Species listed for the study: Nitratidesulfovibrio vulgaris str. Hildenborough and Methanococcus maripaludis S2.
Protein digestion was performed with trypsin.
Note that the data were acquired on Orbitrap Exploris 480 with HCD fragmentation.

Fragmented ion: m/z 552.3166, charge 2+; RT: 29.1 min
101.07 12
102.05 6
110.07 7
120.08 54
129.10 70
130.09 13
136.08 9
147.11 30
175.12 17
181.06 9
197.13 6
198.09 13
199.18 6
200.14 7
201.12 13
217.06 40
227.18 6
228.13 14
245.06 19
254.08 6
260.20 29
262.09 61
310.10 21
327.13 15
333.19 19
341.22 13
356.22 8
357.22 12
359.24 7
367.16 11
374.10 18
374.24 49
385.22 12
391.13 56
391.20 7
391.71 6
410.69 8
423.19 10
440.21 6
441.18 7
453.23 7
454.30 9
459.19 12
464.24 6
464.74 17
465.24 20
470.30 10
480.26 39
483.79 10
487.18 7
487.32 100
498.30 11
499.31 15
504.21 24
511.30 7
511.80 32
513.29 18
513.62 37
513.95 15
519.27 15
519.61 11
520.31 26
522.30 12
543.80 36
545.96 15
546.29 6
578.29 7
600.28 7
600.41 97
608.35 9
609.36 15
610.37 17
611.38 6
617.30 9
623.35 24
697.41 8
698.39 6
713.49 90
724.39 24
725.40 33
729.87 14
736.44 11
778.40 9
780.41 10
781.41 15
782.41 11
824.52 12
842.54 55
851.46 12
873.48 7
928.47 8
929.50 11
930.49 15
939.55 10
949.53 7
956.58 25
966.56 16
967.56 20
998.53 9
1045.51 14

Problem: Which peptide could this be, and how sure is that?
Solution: M(ox)NELILNLK
Probability correct: 0.90

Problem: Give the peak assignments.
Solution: 147.11: y1, 260.20: y2, 374.24: y3, 487.32: y4, 600.41: y5, 713.49: y6, 842.54: y7, 956.58: y8, 262.09: b2, 391.13: b3, 504.21: b4, 617.30: b5, 129.10: y1-H2O, 130.09: y1-NH3, 357.22: y3-NH3, 470.30: y4-NH3, 824.52: y7-H2O, 939.55: y8-NH3, 198.09: b2-CH4SO, 245.06: b2-NH3, 327.13: b3-CH4SO, 374.10: b3-NH3, 440.21: b4-CH4SO, 487.18: b4-NH3, 520.31: p-CH4SO++, 543.80: p-NH3++, 199.18: internal-LI-CO, 200.14: internal-LN-CO, 227.18: internal-LI, 228.13: internal-LN, 341.22: internal-ILN, 356.22: internal-ELI, 454.30: internal-LILN, 102.05: E immonium
Likely also present: DLRIPEFGDKFASR (3+), giving 175.12: y1, 333.19: y3, 385.22: b3, 480.26: y4, 498.30: b4, 608.35: y5, 780.41: y7